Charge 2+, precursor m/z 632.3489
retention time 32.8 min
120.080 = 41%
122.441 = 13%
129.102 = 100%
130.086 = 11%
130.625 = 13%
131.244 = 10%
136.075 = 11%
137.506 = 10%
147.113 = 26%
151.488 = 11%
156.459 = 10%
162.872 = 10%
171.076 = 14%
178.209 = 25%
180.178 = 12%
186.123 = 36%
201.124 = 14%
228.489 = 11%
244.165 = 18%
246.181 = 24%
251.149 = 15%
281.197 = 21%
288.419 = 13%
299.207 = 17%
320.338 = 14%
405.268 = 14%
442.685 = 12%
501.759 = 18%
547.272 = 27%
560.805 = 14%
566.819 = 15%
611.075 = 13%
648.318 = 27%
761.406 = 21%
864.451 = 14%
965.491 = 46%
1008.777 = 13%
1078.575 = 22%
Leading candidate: GKLGFLTN[Deamidated]GEVK
P(correct): 0.85
Mods: deamidation on N8
Explained intensity: 55%
Bond coverage: 7 of 11
From protein: Hypothetical lipoprotein (Fjoh_2621, A5FGL7)
Matched peaks: y1 +K at 147.113; y2 +V at 246.181; y5 +N[Deamidated]GE at 547.272; y6 +T at 648.318; y7 +L at 761.406; y9 +GF at 965.491; y10 +L at 1078.575; b2 +GK at 186.123; b3 +L at 299.207; y1-H2O at 129.102; y1-NH3 at 130.086; b3-H2O at 281.197; F immonium at 120.080

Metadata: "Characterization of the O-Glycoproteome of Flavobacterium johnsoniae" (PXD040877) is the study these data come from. The sample is from Flavobacterium johnsoniae UW101. Experimental condition: strain: UW101; extract: SDS-PAGE gel bands, trypsin digest. Enzyme: trypsin. Instrument used: Orbitrap Fusion Lumos.